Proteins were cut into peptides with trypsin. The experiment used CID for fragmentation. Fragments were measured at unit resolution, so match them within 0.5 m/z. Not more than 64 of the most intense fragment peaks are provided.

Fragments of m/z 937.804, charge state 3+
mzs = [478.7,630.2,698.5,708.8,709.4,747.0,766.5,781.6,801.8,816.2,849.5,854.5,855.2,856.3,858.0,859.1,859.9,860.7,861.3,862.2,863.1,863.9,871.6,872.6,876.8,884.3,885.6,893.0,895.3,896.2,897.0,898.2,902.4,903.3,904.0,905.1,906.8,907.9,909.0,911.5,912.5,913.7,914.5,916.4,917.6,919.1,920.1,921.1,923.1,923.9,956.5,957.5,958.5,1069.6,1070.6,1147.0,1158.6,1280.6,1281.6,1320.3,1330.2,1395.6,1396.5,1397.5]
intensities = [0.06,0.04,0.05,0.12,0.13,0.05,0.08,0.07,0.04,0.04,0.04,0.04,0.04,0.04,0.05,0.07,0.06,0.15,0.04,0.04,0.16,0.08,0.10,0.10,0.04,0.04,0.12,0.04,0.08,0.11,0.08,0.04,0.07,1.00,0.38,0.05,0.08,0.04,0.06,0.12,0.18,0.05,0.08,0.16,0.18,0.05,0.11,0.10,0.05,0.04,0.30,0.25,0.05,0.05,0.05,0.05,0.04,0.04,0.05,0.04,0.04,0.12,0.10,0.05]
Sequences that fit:
1) (cam)-YYLNDLDRVADPSYLPTQQDVLR (35%)
Neutral mass: 2810.390 Da
Fragment ions: 698.5 b11++; 708.8 y12++; 747.0 b12++; 863.1 b14-H2O++; 956.5 y8; 1069.6 y9; 1280.6 b10; 1395.6 b11; 1396.5 b11 isotope